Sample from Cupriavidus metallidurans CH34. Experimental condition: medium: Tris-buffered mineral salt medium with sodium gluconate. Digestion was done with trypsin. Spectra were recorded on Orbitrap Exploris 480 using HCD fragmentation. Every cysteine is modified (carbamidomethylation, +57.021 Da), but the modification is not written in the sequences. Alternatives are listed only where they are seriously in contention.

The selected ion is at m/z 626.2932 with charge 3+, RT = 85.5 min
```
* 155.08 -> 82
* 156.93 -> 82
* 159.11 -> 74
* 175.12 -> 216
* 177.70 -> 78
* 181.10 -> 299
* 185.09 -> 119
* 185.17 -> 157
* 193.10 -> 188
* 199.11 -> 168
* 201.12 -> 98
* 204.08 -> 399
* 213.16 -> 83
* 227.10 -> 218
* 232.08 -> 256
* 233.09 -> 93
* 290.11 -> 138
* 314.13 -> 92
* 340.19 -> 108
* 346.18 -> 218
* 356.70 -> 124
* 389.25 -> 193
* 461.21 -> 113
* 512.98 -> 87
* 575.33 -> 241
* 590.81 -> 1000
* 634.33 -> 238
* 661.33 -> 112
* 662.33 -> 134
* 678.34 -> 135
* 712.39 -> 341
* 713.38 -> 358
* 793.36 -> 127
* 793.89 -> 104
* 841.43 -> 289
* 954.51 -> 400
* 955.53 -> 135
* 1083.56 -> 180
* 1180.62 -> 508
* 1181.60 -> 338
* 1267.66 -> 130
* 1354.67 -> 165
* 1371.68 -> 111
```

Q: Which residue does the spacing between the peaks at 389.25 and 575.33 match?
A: Measured gap 186.08 versus residue mass 186.08: a match to tryptophan (W).

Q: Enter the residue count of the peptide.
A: 16 residues long.

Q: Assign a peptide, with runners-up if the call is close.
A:
- AGYCASSPELEHWLTR - 0.99

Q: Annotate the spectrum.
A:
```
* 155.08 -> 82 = n/a
* 156.93 -> 82 = n/a
* 159.11 -> 74 = n/a
* 175.12 -> 216 = y1
* 177.70 -> 78 = n/a
* 181.10 -> 299 = n/a
* 185.09 -> 119 = internal-SP
* 185.17 -> 157 = n/a
* 193.10 -> 188 = n/a
* 199.11 -> 168 = internal-PE-CO
* 201.12 -> 98 = n/a
* 204.08 -> 399 = internal-CA-CO
* 213.16 -> 83 = n/a
* 227.10 -> 218 = internal-PE
* 232.08 -> 256 = internal-CA
* 233.09 -> 93 = n/a
* 290.11 -> 138 = n/a
* 314.13 -> 92 = internal-SPE
* 340.19 -> 108 = internal-PEL
* 346.18 -> 218 = n/a
* 356.70 -> 124 = y5++
* 389.25 -> 193 = y3
* 461.21 -> 113 = n/a
* 512.98 -> 87 = n/a
* 575.33 -> 241 = y4
* 590.81 -> 1000 = y9++
* 634.33 -> 238 = y10++
* 661.33 -> 112 = n/a
* 662.33 -> 134 = n/a
* 678.34 -> 135 = n/a
* 712.39 -> 341 = y5
* 713.38 -> 358 = n/a
* 793.36 -> 127 = y13++
* 793.89 -> 104 = n/a
* 841.43 -> 289 = y6
* 954.51 -> 400 = y7
* 955.53 -> 135 = n/a
* 1083.56 -> 180 = y8
* 1180.62 -> 508 = y9
* 1181.60 -> 338 = n/a
* 1267.66 -> 130 = y10
* 1354.67 -> 165 = y11
* 1371.68 -> 111 = n/a
```

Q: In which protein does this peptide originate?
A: Prolyl 4-hydroxylase (Rmet_3098, Q1LIQ6), residues 7 to 22.

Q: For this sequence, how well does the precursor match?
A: +0.2 ppm, based on a calculated m/z of 626.2931.

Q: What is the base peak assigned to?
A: The peak at m/z 590.81 comes from y9++, that is, the last 9 residues (PELEHWLTR), charge 2+.

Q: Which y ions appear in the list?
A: y1, y3, y4, y5, y6, y7, y8, y9, y10, y11 and y13.